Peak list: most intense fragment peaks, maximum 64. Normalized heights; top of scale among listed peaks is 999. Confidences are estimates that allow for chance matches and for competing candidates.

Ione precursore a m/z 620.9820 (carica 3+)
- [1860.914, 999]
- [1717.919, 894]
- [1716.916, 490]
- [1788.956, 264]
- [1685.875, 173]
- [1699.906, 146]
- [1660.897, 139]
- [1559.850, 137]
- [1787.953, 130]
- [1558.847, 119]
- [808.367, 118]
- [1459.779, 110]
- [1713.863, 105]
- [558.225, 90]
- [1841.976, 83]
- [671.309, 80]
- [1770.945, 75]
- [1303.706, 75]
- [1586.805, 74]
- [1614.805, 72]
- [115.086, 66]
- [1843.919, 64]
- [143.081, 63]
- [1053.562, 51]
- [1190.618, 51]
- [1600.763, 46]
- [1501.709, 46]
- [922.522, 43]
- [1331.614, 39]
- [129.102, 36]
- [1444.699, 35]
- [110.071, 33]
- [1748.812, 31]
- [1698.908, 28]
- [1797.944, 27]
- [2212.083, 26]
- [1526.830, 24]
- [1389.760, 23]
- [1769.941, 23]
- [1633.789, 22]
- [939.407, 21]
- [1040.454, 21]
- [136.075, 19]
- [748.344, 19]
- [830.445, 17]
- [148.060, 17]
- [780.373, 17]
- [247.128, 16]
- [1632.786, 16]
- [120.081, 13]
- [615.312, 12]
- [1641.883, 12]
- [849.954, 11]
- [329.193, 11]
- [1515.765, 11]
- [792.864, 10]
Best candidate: RDGNDLHMTYKIGLVE (confidence 99%)
Modified residues: none; Precursor mass error: +2.2 ppm; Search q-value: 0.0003; From protein: DnaJ homolog subfamily A member 2 (DNAJA2, Q2HJ94)
Assignments:
1860.914  prec
1685.875  a15
808.367  b7
1713.863  b15
558.225  b5
671.309  b6
1303.706  y11
1586.805  a14
1614.805  b14
1053.562  y9
1190.618  y10
1501.709  b13
922.522  y8
1331.614  b11
1444.699  b12
110.071  imm(H)
939.407  b8
1040.454  b9
136.075  imm(Y)
148.060  y1
780.373  a7
247.128  y2

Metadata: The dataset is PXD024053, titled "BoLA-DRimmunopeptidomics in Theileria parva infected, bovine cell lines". Taxonomy: Bos taurus. Digestion protocol: none (no protease).